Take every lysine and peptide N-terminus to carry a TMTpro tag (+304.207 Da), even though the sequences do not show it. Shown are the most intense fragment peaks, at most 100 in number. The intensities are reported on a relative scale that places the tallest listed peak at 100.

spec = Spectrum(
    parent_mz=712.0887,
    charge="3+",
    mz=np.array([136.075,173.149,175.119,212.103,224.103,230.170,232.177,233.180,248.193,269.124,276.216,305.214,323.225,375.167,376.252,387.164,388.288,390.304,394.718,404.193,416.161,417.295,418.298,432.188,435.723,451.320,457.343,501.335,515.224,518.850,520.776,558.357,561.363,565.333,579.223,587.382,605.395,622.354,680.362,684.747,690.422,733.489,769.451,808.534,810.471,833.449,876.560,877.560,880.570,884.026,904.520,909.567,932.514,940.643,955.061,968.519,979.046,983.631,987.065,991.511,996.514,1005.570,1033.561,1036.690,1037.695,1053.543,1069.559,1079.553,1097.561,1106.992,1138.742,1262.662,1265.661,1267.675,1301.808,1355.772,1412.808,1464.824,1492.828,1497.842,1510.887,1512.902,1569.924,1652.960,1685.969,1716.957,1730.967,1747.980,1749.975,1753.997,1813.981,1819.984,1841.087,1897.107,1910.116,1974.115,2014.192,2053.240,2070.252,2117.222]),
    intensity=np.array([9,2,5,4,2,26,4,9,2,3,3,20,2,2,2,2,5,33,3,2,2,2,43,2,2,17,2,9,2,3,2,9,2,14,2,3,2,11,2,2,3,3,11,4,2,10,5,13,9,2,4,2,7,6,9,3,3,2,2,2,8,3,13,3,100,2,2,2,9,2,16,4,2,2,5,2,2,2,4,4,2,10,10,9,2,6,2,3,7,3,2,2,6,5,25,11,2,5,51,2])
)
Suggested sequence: IM[Oxidation]GPNYTPGKK
Confidence: firm
Mods: oxidation on M2
Calculated monoisotopic mass: 2133.2438 Da
Bonds covered: 8 of 10
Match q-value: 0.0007
Measured neutral mass: 2133.244 Da
Residues whose order the peaks leave open: P4-N5, G9-K10
Fragment assignments:
- 1037.695: y(4)
- 418.298: b(1)
- 390.304: a(1)
- 305.214: cleaved tag
- 451.320: y(1)
- 1138.742: y(5)
- 565.333: b(2)
- 1033.561: b(7)-CH4SO
- 622.354: b(3)
- 769.451: b(5)-CH4SO
- 833.449: b(5)
- 1512.902: y(8)
- 1569.924: y(9)
- 501.335: b(2)-CH4SO
- 558.357: b(3)-CH4SO
- 1097.561: b(7)
- 1652.960: y(10)-CH4SO
- 136.075: immonium Y
- 996.514: b(6)
- 932.514: b(6)-CH4SO
- 940.643: y(3)
- 1716.957: y(10)
- 1301.808: y(6)
- 212.103: internal-PN
- 269.124: internal-GPN
- 968.519: a(6)
- 587.382: internal-PGK
- 1079.553: b(7)-H2O
- 432.188: internal-GPNY
- 561.363: y(5)-NH3^2
- 375.167: internal-PNY
- 416.161: internal-M[Oxidation]GPN
- 1069.559: a(7)

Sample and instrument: Source species: Mus musculus. Sample conditions: strain: C57BL/6J; genotype: wild type; mixed in run: ages 6, 15, 24 and 30 months. Proteins were subjected to digestion with trypsin. Measured on Orbitrap Fusion Lumos.